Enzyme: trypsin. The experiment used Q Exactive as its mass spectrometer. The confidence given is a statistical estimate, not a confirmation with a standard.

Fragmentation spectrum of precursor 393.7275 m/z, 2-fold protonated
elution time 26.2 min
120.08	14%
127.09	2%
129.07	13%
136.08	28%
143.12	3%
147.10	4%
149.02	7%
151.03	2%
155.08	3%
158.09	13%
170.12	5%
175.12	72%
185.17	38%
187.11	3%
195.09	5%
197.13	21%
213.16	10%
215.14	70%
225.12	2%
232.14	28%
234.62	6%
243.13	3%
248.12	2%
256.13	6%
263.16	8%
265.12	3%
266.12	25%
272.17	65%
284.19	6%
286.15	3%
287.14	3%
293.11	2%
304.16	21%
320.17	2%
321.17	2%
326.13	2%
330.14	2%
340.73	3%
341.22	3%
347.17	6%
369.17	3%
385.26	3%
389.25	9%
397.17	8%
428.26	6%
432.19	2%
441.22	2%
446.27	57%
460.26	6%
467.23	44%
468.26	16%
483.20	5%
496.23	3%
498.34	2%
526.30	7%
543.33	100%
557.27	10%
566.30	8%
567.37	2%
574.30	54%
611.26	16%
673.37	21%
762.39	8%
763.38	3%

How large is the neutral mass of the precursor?
Subtract 1.00728 from the m/z and multiply the result by 2: 785.440 Da.

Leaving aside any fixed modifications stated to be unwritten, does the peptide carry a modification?
No, none to report.

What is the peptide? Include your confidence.
IVNLDGR
Conf.: confident

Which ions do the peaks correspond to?
175.12: y(1); 232.14: y(2); 347.17: y(3); 460.26: y(4); 574.30: y(5); 673.37: y(6); 213.16: b(2); 158.09: y(1)-NH3; 330.14: y(3)-NH3; 557.27: y(5)-NH3; 185.17: a(2)

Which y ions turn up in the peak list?
y1, y2, y3, y4, y5 and y6.